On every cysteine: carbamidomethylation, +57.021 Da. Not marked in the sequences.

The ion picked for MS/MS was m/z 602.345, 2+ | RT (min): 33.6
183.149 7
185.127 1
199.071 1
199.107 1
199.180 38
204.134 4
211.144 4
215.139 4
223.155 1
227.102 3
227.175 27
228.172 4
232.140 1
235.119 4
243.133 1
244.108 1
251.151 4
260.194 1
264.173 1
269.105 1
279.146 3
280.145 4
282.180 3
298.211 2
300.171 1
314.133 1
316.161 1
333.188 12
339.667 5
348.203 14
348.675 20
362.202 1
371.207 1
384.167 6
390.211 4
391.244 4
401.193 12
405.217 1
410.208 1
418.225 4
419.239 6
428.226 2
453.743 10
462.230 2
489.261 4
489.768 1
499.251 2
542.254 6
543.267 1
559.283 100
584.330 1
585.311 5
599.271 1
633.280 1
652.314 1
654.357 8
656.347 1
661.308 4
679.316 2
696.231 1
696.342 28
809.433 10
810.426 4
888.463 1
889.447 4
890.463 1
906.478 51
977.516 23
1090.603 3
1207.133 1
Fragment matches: y3 +SAR (333.188) | y4 +E (462.230) | y5 +P (559.283) | y5(2+) (280.145) | y6 +H (696.342) | y6(2+) (348.675) | y7 +L (809.433) | y7(2+) (405.217) | y8 +P (906.478) | y8(2+) (453.743) | y9 +A (977.516) | y9(2+) (489.261) | y10 +L (1090.603) | b2 +LL (227.175) | b3 +A (298.211) | y3-NH3 (316.161) | y5-NH3 (542.254) | y6-NH3 (679.316) | y6-H2O(2+) (339.667) | y8-H2O (888.463) | y8-NH3 (889.447) | a2 (199.180) | internal PL-CO (183.149) | internal LA (185.127) | internal PE-CO (199.107) | internal PL (211.144) | internal LH-CO (223.155) | internal PE (227.102) | internal HP (235.119) | internal LH (251.151) | internal LAP (282.180) | internal PES (314.133) | internal PLH (348.203) | internal APLH (419.239)
Best hit: LLAPLHPESAR
ID confidence: near certain
Mods: none
Formula: C54H90N16O15
Share of listed intensity explained: 81%
Bonds covered: 8 of 10
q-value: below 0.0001
Protein match: Elongation factor-1 gamma (LMXM_09_0970, E9AMU9)
Location: 5-15
Species: Leishmania mexicana

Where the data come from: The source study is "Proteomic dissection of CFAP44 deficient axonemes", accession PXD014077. Species: Leishmania mexicana MHOM/GT/2001/U1103. The sample: strain: MHOM/GT/2001/U1103 Cas9 T7; material: flagellar skeletons (axonemes) of promastigotes; genotype: parental (Cas9 T7); extract: detergent- and salt-insoluble flagellar skeleton fraction. Proteins were cut into peptides with trypsin. Mass spectrometer: Q Exactive. Fragmentation method: HCD.